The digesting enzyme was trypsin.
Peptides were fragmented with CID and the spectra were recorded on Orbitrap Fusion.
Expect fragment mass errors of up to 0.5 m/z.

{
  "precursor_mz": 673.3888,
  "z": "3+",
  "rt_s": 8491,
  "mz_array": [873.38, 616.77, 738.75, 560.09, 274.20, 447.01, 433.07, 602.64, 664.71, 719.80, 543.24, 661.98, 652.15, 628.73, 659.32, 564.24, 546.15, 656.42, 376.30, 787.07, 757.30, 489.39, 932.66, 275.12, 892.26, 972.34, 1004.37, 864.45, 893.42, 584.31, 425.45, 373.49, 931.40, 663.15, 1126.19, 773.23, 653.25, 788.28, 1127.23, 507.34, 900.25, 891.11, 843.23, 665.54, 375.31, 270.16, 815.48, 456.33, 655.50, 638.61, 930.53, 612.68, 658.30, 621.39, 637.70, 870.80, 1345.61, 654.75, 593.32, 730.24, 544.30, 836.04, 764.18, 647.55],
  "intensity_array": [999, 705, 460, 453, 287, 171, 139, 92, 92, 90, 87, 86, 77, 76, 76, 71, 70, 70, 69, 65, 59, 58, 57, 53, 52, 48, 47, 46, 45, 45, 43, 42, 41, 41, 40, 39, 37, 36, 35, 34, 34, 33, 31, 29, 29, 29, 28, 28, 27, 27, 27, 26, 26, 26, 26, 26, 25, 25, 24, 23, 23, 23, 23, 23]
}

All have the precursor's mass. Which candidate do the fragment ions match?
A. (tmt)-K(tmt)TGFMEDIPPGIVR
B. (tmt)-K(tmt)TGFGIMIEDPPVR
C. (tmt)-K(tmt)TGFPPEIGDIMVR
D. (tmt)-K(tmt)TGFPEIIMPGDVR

D. The number of matched b and y ions is 12 for A, 9 for B, 12 for C and 16 for D.

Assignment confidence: 0.99
Interpreted peaks: 873.38 is b12++, 616.77 is b7++, 738.75 is b9++, 560.09 is b6++, 274.20 is y2, 447.01 is b4++, 664.71 is b8-NH3++, 543.24 is y5, 900.25 is y8, 815.48 is b11++, 544.30 is y5 13C